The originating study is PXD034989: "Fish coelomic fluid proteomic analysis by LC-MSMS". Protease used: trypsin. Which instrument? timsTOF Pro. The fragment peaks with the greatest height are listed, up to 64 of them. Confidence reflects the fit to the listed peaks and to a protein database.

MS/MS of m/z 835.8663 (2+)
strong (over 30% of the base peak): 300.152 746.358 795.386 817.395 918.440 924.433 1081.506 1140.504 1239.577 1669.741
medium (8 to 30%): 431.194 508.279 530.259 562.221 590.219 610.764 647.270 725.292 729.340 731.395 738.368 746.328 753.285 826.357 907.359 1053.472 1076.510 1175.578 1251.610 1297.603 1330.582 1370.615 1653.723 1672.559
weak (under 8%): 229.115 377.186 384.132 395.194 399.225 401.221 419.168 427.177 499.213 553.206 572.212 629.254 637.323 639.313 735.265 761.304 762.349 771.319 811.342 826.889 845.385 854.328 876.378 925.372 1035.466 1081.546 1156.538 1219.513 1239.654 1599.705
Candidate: GDSC[Carbamidomethyl]GIYTAPC[Carbamidomethyl]GSGLR
Conf.: 90%
Lower-ranked matches: none close
Molecular formula: C67H107N21O25S2
Error: -0.5 ppm
Explained intensity: 33%
Bonds covered: 5 of 15
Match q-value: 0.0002
Observed mass: 1669.718 Da
Explained peaks: y7 (746.358) | y8 (817.395) | y9 (918.440) | y10 (1081.506) | y12 (1251.610) | b6 (590.219) | b7 (753.285) | b8 (854.328) | b9 (925.372) | b6-H2O (572.212) | b9-H2O (907.359) | a7 (725.292)